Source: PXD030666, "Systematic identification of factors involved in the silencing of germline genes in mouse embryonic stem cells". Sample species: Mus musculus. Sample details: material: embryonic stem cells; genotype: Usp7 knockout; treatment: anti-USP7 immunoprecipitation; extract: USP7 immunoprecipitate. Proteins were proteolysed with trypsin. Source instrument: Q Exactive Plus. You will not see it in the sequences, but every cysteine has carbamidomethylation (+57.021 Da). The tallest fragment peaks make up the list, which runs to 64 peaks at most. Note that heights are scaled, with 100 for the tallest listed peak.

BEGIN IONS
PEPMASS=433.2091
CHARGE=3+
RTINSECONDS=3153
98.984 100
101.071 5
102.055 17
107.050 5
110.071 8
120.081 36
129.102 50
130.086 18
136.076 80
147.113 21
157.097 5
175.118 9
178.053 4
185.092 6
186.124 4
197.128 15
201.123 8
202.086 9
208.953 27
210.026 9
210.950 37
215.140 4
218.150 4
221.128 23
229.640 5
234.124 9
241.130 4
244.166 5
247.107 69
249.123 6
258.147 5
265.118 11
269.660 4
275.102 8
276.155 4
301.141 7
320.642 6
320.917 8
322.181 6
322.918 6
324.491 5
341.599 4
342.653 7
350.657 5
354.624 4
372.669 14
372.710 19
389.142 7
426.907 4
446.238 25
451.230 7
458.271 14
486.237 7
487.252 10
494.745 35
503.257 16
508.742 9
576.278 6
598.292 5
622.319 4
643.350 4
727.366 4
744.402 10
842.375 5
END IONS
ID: EYNFTRPNEK, near certain, 99%
Elemental formula: C57H84N16O19
Calculated monoisotopic mass: 1296.6099 Da
Explained intensity: 44%
Bonds covered: 7 of 9
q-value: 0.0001
Taxon: Mus musculus
Assignments:
m/z 136.076: Imm-Y
m/z 129.102: y1-H2O
m/z 120.081: Imm-F
m/z 494.745: y8-NH3^2+
m/z 446.238: y7^2+
m/z 147.113: y1
m/z 372.710: y6^2+
m/z 130.086: y1-NH3
m/z 102.055: a1
m/z 503.257: y8^2+
m/z 265.118: a2
m/z 487.252: y4
m/z 744.402: y6
m/z 275.102: b2-H2O
m/z 389.142: b3-H2O
m/z 576.278: y9-NH3^2+
m/z 322.181: y5^2+
m/z 258.147: y2-H2O
m/z 276.155: y2
m/z 727.366: y6-NH3
m/z 643.350: y5